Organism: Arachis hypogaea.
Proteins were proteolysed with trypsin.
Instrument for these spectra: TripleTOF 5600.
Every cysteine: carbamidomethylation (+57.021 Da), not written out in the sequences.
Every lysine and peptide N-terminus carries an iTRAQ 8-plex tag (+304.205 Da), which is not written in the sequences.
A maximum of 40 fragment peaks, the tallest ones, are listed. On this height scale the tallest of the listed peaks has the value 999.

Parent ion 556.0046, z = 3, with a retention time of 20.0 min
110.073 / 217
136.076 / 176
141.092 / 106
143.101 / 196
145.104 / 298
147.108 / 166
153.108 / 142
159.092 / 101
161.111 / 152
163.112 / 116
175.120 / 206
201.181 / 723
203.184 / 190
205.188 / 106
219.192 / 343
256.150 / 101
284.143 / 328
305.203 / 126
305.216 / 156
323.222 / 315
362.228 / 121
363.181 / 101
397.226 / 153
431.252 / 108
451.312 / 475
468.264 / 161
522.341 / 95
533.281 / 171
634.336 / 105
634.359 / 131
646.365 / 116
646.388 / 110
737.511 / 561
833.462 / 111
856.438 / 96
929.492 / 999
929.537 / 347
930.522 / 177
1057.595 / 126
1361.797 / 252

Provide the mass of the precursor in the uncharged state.
With 1.00728 as the proton mass, (m/z − 1.00728) × 3 = 1664.992 Da.

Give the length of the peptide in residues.
9 amino acid residues.

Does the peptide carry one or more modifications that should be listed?
No.

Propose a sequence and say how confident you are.
1. KPWIAVGMR: near certain

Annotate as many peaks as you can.
159.092 Imm-W | 175.120 y1 | 363.181 y3 | 533.281 y5 | 646.365 y6 | 737.511 b1 | 929.492 y8